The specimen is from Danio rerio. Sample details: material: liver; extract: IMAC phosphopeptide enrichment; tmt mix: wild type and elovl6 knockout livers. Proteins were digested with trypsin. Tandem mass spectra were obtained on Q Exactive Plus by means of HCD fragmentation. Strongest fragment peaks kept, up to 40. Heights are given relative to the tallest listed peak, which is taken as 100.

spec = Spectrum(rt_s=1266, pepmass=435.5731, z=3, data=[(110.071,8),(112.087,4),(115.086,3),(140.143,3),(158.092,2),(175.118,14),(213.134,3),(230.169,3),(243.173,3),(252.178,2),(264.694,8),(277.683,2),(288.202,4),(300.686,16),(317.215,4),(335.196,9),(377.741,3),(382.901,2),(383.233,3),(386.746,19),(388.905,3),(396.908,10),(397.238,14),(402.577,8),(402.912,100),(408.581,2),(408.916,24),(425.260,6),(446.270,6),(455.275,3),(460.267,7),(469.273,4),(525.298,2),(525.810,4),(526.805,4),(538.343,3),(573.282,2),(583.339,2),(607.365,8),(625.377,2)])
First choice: [+229.1629]-VRDS[+79.9663]LHLR (near certain)
Modified residues: a TMT 6/10/11-plex tag on the N-terminus and phosphorylation on S4; Elemental formula: C50[13C]4H95N17[15N]O17P; Theoretical neutral mass: 1303.6965 Da; Matched intensity: 59%; Precursor neutral mass: 1303.697 Da
Peaks accounted for: 110.07 (imm(H)); 112.09 (imm(R-NH3)); 158.09 (y1-NH3); 175.12 (y1); 213.13 (y3²⁺); 230.17 (tag ion); 243.17 (b2²⁺); 288.20 (y2); 300.69 (b3²⁺); 335.20 (b4-H3PO4²⁺); 402.91 (prec-H3PO4³⁺); 425.26 (y3); 460.27 (b6-H3PO4²⁺); 538.34 (y4); 583.34 (b3-NH3); 607.37 (y5-H3PO4)